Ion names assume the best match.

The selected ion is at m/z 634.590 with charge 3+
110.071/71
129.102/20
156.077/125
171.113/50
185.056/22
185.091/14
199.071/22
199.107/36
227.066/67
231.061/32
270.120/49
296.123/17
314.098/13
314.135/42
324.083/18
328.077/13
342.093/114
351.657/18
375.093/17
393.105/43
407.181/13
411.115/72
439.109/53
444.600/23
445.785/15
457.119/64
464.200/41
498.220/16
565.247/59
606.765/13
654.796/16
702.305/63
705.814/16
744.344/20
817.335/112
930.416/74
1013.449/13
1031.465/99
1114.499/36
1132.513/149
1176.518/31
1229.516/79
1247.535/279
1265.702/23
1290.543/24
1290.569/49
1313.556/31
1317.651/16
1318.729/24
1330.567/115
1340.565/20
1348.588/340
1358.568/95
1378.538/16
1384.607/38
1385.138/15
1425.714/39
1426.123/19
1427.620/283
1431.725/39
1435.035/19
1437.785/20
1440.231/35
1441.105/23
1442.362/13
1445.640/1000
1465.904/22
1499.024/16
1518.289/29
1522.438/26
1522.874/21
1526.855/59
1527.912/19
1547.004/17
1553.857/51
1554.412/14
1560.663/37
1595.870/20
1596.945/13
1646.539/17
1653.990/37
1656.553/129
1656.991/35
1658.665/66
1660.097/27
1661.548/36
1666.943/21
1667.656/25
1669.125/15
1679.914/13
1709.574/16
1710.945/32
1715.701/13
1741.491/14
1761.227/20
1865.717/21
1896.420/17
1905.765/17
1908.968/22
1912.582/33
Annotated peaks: y1 (156.077), y2 (270.120), y3 (407.181), y4 (464.200), y5 (565.247), y6 (702.305), y6^2 (351.657), y7 (817.335), y8 (930.416), y9 (1031.465), y10 (1132.513), y11 (1247.535), y12 (1348.588), y13 (1445.640), y14 (1560.663), b2 (227.066), b3 (342.093), b4 (457.119), y9-H2O (1013.449), y10-H2O (1114.499), y12-H2O (1330.567), y13-H2O (1427.620), y15-NH3 (1658.665), b3-H2O (324.083), b4-H2O (439.109), a2 (199.071), a3 (314.098), internal-PT-CO (171.113), internal-PT (199.107), internal-DD (231.061), internal-DPT-H2O (296.123), internal-DPT (314.135), H immonium (110.071)
Peptide call: [Gln->pyro-Glu]-QDDDPTDTTIDHTGHNH
Confidence in the match: 99%
Calculated monoisotopic mass: 1900.7460 Da | Cleavages seen: 15 of 16 | Taxon: Caenorhabditis elegans | Observed mass: 1900.748 Da

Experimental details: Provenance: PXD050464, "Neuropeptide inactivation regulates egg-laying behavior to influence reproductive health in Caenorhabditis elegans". Taxon: Caenorhabditis elegans. Experimental condition: material: whole worms (adult hermaphrodites); time: day 2 adult; extract: acidified methanol, hexane delipidated, size-exclusion >700 Da, C18 desalted (endogenous peptides). The workflow contained no protease digestion step. For these measurements the instrument was Q Exactive.